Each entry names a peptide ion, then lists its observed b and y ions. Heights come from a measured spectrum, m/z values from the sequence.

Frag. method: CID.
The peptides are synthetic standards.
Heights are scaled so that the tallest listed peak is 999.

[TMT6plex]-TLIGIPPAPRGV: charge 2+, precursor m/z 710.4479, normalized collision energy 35
<peak mz="331.209" i="90"/> [y3]  <peak mz="428.262" i="60"/> [y4]  <peak mz="444.302" i="200"/> [b2]
<peak mz="499.299" i="10"/> [y5]  <peak mz="557.386" i="250"/> [b3]  <peak mz="596.352" i="50"/> [y6]
<peak mz="614.407" i="569"/> [b4]  <peak mz="623.398" i="210"/> [b10^2+]  <peak mz="651.908" i="190"/> [b11^2+]
<peak mz="693.404" i="999"/> [y7]  <peak mz="727.492" i="629"/> [b5]  <peak mz="806.488" i="70"/> [y8]
<peak mz="824.544" i="20"/> [b6]  <peak mz="863.510" i="390"/> [y9]  <peak mz="976.594" i="190"/> [y10]
<peak mz="992.634" i="60"/> [b8]  <peak mz="1089.678" i="130"/> [y11]

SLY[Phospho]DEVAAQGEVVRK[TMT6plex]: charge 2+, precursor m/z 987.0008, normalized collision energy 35
<peak mz="376.276" i="390"/> [y1]  <peak mz="444.153" i="110"/> [b3]  <peak mz="522.822" i="80"/> [y7^2+]
<peak mz="532.377" i="160"/> [y2]  <peak mz="558.340" i="150"/> [y8^2+]  <peak mz="559.180" i="80"/> [b4]
<peak mz="593.859" i="320"/> [y9^2+]  <peak mz="631.445" i="130"/> [y3]  <peak mz="643.393" i="300"/> [y10^2+]
<peak mz="688.223" i="100"/> [b5]  <peak mz="707.914" i="999"/> [y11^2+]  <peak mz="730.514" i="210"/> [y4]
<peak mz="765.428" i="170"/> [y12^2+]  <peak mz="787.291" i="80"/> [b6]  <peak mz="799.367" i="160"/> [b14^2+]
<peak mz="858.328" i="110"/> [b7]  <peak mz="859.556" i="120"/> [y5]  <peak mz="886.943" i="120"/> [y13^2+]
<peak mz="916.578" i="529"/> [y6]  <peak mz="929.365" i="699"/> [b8]  <peak mz="943.485" i="430"/> [y14^2+]
<peak mz="1044.636" i="220"/> [y7]  <peak mz="1057.424" i="50"/> [b9]  <peak mz="1114.445" i="40"/> [b10]
<peak mz="1115.673" i="290"/> [y8]  <peak mz="1186.711" i="290"/> [y9]  <peak mz="1243.488" i="70"/> [b11]
<peak mz="1285.779" i="70"/> [y10]  <peak mz="1342.556" i="30"/> [b12]  <peak mz="1414.822" i="20"/> [y11]
<peak mz="1441.625" i="20"/> [b13]  <peak mz="1529.849" i="20"/> [y12]  <peak mz="1597.726" i="120"/> [b14]

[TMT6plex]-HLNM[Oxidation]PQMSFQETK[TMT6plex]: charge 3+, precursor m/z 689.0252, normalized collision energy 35
<peak mz="297.682" i="48"/> [b3^2+]  <peak mz="367.229" i="79"/> [b1]  <peak mz="371.199" i="127"/> [b4^2+]
<peak mz="376.276" i="317"/> [y1]  <peak mz="419.726" i="48"/> [b5^2+]  <peak mz="441.250" i="48"/> [y5^2+]
<peak mz="477.323" i="698"/> [y2]  <peak mz="480.313" i="63"/> [b2]  <peak mz="483.755" i="919"/> [b6^2+]
<peak mz="484.766" i="111"/> [y6^2+]  <peak mz="549.275" i="650"/> [b7^2+]  <peak mz="550.286" i="143"/> [y7^2+]
<peak mz="592.791" i="380"/> [b8^2+]  <peak mz="594.356" i="174"/> [b3]  <peak mz="606.366" i="729"/> [y3]
<peak mz="614.316" i="32"/> [y8^2+]  <peak mz="662.842" i="602"/> [y9^2+]  <peak mz="666.326" i="206"/> [b9^2+]
<peak mz="730.355" i="872"/> [b10^2+]  <peak mz="734.425" i="666"/> [y4]  <peak mz="736.360" i="111"/> [y10^2+]
<peak mz="741.392" i="539"/> [b4]  <peak mz="793.381" i="16"/> [y11^2+]  <peak mz="794.876" i="999"/> [b11^2+]
<peak mz="845.400" i="301"/> [b12^2+]  <peak mz="849.923" i="32"/> [y12^2+]  <peak mz="881.493" i="349"/> [y5]
<peak mz="966.503" i="79"/> [b6]  <peak mz="968.525" i="380"/> [y6]  <peak mz="1097.543" i="79"/> [b7]
<peak mz="1099.566" i="127"/> [y7]  <peak mz="1184.575" i="63"/> [b8]  <peak mz="1324.677" i="16"/> [y9]
<peak mz="1331.644" i="63"/> [b9]

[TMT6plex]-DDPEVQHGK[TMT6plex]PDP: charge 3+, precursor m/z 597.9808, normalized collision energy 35
<peak mz="231.098" i="55"/> [y2]  <peak mz="328.150" i="55"/> [y3]  <peak mz="345.197" i="111"/> [b1]
<peak mz="440.248" i="194"/> [y6^2+]  <peak mz="460.224" i="860"/> [b2]  <peak mz="504.277" i="83"/> [y7^2+]
<peak mz="525.756" i="250"/> [b7^2+]  <peak mz="553.811" i="472"/> [y8^2+]  <peak mz="557.277" i="805"/> [b3]
<peak mz="618.333" i="888"/> [y9^2+]  <peak mz="666.859" i="999"/> [y10^2+]  <peak mz="685.408" i="83"/> [y4]
<peak mz="686.319" i="305"/> [b4]  <peak mz="724.373" i="111"/> [y11^2+]  <peak mz="732.896" i="333"/> [b9^2+]
<peak mz="742.430" i="250"/> [y5]  <peak mz="781.422" i="111"/> [b10^2+]  <peak mz="785.388" i="139"/> [b5]
<peak mz="879.489" i="111"/> [y6]  <peak mz="913.446" i="222"/> [b6]

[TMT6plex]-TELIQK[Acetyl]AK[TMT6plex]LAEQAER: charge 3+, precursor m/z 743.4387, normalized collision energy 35
<peak mz="304.162" i="20"/> [y2]  <peak mz="331.218" i="40"/> [b1]  <peak mz="375.199" i="40"/> [y3]
<peak mz="408.714" i="30"/> [y7^2+]  <peak mz="460.260" i="100"/> [b2]  <peak mz="492.800" i="20"/> [b6^2+]
<peak mz="503.257" i="110"/> [y4]  <peak mz="573.345" i="110"/> [b3]  <peak mz="587.343" i="70"/> [y8^2+]
<peak mz="622.862" i="50"/> [y9^2+]  <peak mz="632.300" i="90"/> [y5]  <peak mz="686.429" i="120"/> [b4]
<peak mz="703.337" i="130"/> [y6]  <peak mz="706.948" i="999"/> [b8^2+]  <peak mz="707.914" i="120"/> [y10^2+]
<peak mz="763.490" i="130"/> [b9^2+]  <peak mz="771.944" i="70"/> [y11^2+]  <peak mz="799.008" i="240"/> [b10^2+]
<peak mz="814.487" i="50"/> [b5]  <peak mz="816.421" i="110"/> [y7]  <peak mz="828.486" i="140"/> [y12^2+]
<peak mz="863.529" i="320"/> [b11^2+]  <peak mz="885.028" i="130"/> [y13^2+]  <peak mz="927.559" i="140"/> [b12^2+]
<peak mz="949.549" i="130"/> [y14^2+]  <peak mz="963.077" i="90"/> [b13^2+]  <peak mz="984.593" i="40"/> [b6]
<peak mz="1027.599" i="440"/> [b14^2+]  <peak mz="1055.630" i="20"/> [b7]  <peak mz="1173.679" i="30"/> [y8]
<peak mz="1244.716" i="20"/> [y9]  <peak mz="1412.888" i="10"/> [b8]  <peak mz="1414.822" i="10"/> [y10]
<peak mz="1525.972" i="10"/> [b9]

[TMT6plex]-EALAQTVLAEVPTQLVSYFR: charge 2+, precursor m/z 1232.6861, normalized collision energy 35
<peak mz="359.213" i="30"/> [b1]  <peak mz="430.250" i="130"/> [b2]  <peak mz="485.251" i="20"/> [y3]
<peak mz="543.334" i="230"/> [b3]  <peak mz="572.283" i="90"/> [y4]  <peak mz="614.371" i="210"/> [b4]
<peak mz="671.351" i="50"/> [y5]  <peak mz="742.430" i="240"/> [b5]  <peak mz="784.435" i="70"/> [y6]
<peak mz="843.477" i="260"/> [b6]  <peak mz="912.494" i="30"/> [y7]  <peak mz="942.546" i="360"/> [b7]
<peak mz="1013.541" i="20"/> [y8]  <peak mz="1055.630" i="470"/> [b8]  <peak mz="1110.594" i="999"/> [y9]
<peak mz="1126.667" i="380"/> [b9]  <peak mz="1209.663" i="410"/> [y10]  <peak mz="1255.710" i="410"/> [b10]
<peak mz="1338.705" i="370"/> [y11]  <peak mz="1354.778" i="500"/> [b11]  <peak mz="1409.742" i="589"/> [y12]
<peak mz="1522.826" i="579"/> [y13]  <peak mz="1621.895" i="210"/> [y14]  <peak mz="1680.937" i="20"/> [b14]
<peak mz="1722.943" i="220"/> [y15]  <peak mz="1794.021" i="30"/> [b15]  <peak mz="1851.001" i="150"/> [y16]
<peak mz="1893.089" i="50"/> [b16]  <peak mz="1922.038" i="140"/> [y17]  <peak mz="1980.121" i="20"/> [b17]

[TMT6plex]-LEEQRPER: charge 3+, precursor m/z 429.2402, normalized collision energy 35
<peak mz="175.119" i="150"/> [y1]  <peak mz="201.111" i="30"/> [y3^2+]  <peak mz="279.161" i="10"/> [y4^2+]
<peak mz="304.162" i="30"/> [y2]  <peak mz="343.254" i="999"/> [b1]  <peak mz="401.214" i="180"/> [y3]
<peak mz="407.712" i="110"/> [y6^2+]  <peak mz="443.253" i="90"/> [b5^2+]  <peak mz="472.297" i="230"/> [b2]
<peak mz="491.780" i="20"/> [b6^2+]  <peak mz="556.301" i="370"/> [b7^2+]  <peak mz="557.315" i="150"/> [y4]
<peak mz="601.339" i="619"/> [b3]  <peak mz="729.398" i="10"/> [b4]

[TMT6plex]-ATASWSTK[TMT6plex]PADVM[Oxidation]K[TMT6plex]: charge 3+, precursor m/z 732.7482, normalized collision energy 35
<peak mz="301.207" i="83"/> [b1]  <peak mz="376.276" i="73"/> [y1]  <peak mz="402.255" i="52"/> [b2]
<peak mz="453.252" i="21"/> [y6^2+]  <peak mz="473.292" i="62"/> [b3]  <peak mz="523.311" i="42"/> [y2]
<peak mz="560.324" i="94"/> [b4]  <peak mz="622.380" i="520"/> [y3]  <peak mz="631.881" i="125"/> [y7^2+]
<peak mz="646.374" i="874"/> [b8^2+]  <peak mz="682.405" i="83"/> [y8^2+]  <peak mz="694.901" i="42"/> [b9^2+]
<peak mz="737.406" i="21"/> [y4]  <peak mz="746.403" i="31"/> [b5]  <peak mz="787.933" i="999"/> [b11^2+]
<peak mz="808.444" i="21"/> [y5]  <peak mz="818.960" i="62"/> [y10^2+]  <peak mz="833.435" i="62"/> [b6]
<peak mz="837.467" i="135"/> [b12^2+]  <peak mz="862.476" i="62"/> [y11^2+]  <peak mz="897.995" i="73"/> [y12^2+]
<peak mz="905.496" i="395"/> [y6]  <peak mz="910.984" i="73"/> [b13^2+]  <peak mz="934.483" i="42"/> [b7]
<peak mz="948.519" i="125"/> [y13^2+]  <peak mz="1291.741" i="31"/> [b8]  <peak mz="1574.858" i="10"/> [b11]

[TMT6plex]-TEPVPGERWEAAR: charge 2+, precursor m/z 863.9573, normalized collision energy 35
<peak mz="317.193" i="128"/> [y3]  <peak mz="331.218" i="43"/> [b1]  <peak mz="446.236" i="14"/> [y4]
<peak mz="459.233" i="29"/> [y7^2+]  <peak mz="460.260" i="357"/> [b2]  <peak mz="536.270" i="43"/> [y9^2+]
<peak mz="548.303" i="29"/> [b8^2+]  <peak mz="557.313" i="43"/> [b3]  <peak mz="632.315" i="143"/> [y5]
<peak mz="634.331" i="671"/> [y11^2+]  <peak mz="656.382" i="243"/> [b4]  <peak mz="698.852" i="43"/> [y12^2+]
<peak mz="705.864" i="100"/> [b10^2+]  <peak mz="741.383" i="43"/> [b11^2+]  <peak mz="753.434" i="14"/> [b5]
<peak mz="776.901" i="214"/> [b12^2+]  <peak mz="788.416" i="171"/> [y6]  <peak mz="810.456" i="999"/> [b6]
<peak mz="939.498" i="214"/> [b7]  <peak mz="1071.533" i="143"/> [y9]  <peak mz="1095.600" i="57"/> [b8]
<peak mz="1267.654" i="285"/> [y11]  <peak mz="1281.679" i="29"/> [b9]  <peak mz="1396.697" i="14"/> [y12]
<peak mz="1410.721" i="285"/> [b10]  <peak mz="1481.759" i="14"/> [b11]  <peak mz="1552.796" i="157"/> [b12]

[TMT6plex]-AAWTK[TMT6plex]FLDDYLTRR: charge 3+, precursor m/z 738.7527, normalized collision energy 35
<peak mz="273.180" i="20"/> [y4^2+]  <peak mz="301.207" i="40"/> [b1]  <peak mz="354.711" i="120"/> [y5^2+]
<peak mz="372.244" i="40"/> [b2]  <peak mz="412.225" i="130"/> [y6^2+]  <peak mz="432.268" i="10"/> [y3]
<peak mz="508.818" i="60"/> [b5^2+]  <peak mz="545.352" i="10"/> [y4]  <peak mz="558.324" i="40"/> [b3]
<peak mz="582.352" i="80"/> [b6^2+]  <peak mz="599.814" i="10"/> [y9^2+]  <peak mz="638.895" i="50"/> [b7^2+]
<peak mz="659.371" i="20"/> [b4]  <peak mz="696.408" i="999"/> [b8^2+]  <peak mz="708.415" i="230"/> [y5]
<peak mz="753.922" i="719"/> [b9^2+]  <peak mz="778.443" i="10"/> [y10^2+]  <peak mz="823.442" i="180"/> [y6]
<peak mz="835.453" i="70"/> [b10^2+]  <peak mz="891.995" i="90"/> [b11^2+]  <peak mz="922.007" i="30"/> [y12^2+]
<peak mz="938.469" i="10"/> [y7]  <peak mz="942.519" i="40"/> [b12^2+]  <peak mz="957.525" i="40"/> [y13^2+]
<peak mz="1016.629" i="70"/> [b5]  <peak mz="1020.570" i="769"/> [b13^2+]  <peak mz="1163.698" i="10"/> [b6]
<peak mz="1276.782" i="10"/> [b7]  <peak mz="1391.809" i="110"/> [b8]  <peak mz="1506.836" i="50"/> [b9]

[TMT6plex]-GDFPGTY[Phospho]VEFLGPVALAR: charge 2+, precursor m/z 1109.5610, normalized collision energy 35
<peak mz="359.240" i="140"/> [y3]  <peak mz="402.219" i="859"/> [b2]  <peak mz="430.277" i="150"/> [y4]
<peak mz="472.290" i="80"/> [y9^2+]  <peak mz="529.346" i="70"/> [y5]  <peak mz="536.811" i="90"/> [y10^2+]
<peak mz="549.287" i="679"/> [b3]  <peak mz="586.345" i="120"/> [y11^2+]  <peak mz="626.398" i="210"/> [y6]
<peak mz="646.340" i="210"/> [b4]  <peak mz="683.420" i="589"/> [y7]  <peak mz="703.361" i="200"/> [b5]
<peak mz="707.860" i="130"/> [y12^2+]  <peak mz="758.384" i="110"/> [y13^2+]  <peak mz="786.895" i="290"/> [y14^2+]
<peak mz="796.504" i="260"/> [y8]  <peak mz="804.409" i="240"/> [b6]  <peak mz="835.421" i="400"/> [y15^2+]
<peak mz="908.955" i="400"/> [y16^2+]  <peak mz="943.572" i="789"/> [y9]  <peak mz="966.469" i="889"/> [y17^2+]
<peak mz="1047.439" i="849"/> [b7]  <peak mz="1072.615" i="999"/> [y10]  <peak mz="1146.507" i="210"/> [b8]
<peak mz="1171.683" i="300"/> [y11]  <peak mz="1275.550" i="300"/> [b9]  <peak mz="1414.713" i="110"/> [y12]
<peak mz="1422.618" i="180"/> [b10]  <peak mz="1515.761" i="180"/> [y13]  <peak mz="1535.702" i="310"/> [b11]
<peak mz="1572.782" i="549"/> [y14]  <peak mz="1592.724" i="140"/> [b12]  <peak mz="1669.835" i="799"/> [y15]
<peak mz="1689.776" i="30"/> [b13]  <peak mz="1788.845" i="100"/> [b14]  <peak mz="1816.903" i="310"/> [y16]
<peak mz="1859.882" i="120"/> [b15]  <peak mz="1931.930" i="90"/> [y17]  <peak mz="1972.966" i="100"/> [b16]

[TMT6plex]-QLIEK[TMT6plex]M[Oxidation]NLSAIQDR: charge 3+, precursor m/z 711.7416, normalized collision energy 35
<peak mz="666.391" i="500"/> [b7^2+]  <peak mz="689.358" i="500"/> [y6]  <peak mz="802.442" i="250"/> [y7]
<peak mz="980.053" i="999"/> [b13^2+]

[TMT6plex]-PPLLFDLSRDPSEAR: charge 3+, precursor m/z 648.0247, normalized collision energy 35
<peak mz="246.156" i="160"/> [y2]  <peak mz="375.199" i="10"/> [y3]  <peak mz="515.767" i="170"/> [y9^2+]
<peak mz="537.360" i="50"/> [b3]  <peak mz="559.283" i="539"/> [y5]  <peak mz="573.281" i="10"/> [y10^2+]
<peak mz="634.882" i="50"/> [b9^2+]  <peak mz="650.444" i="10"/> [b4]  <peak mz="674.310" i="20"/> [y6]
<peak mz="692.395" i="999"/> [b10^2+]  <peak mz="784.438" i="50"/> [b12^2+]  <peak mz="797.512" i="20"/> [b5]
<peak mz="808.426" i="40"/> [y14^2+]  <peak mz="848.959" i="639"/> [b13^2+]  <peak mz="884.478" i="90"/> [b14^2+]
<peak mz="912.539" i="230"/> [b6]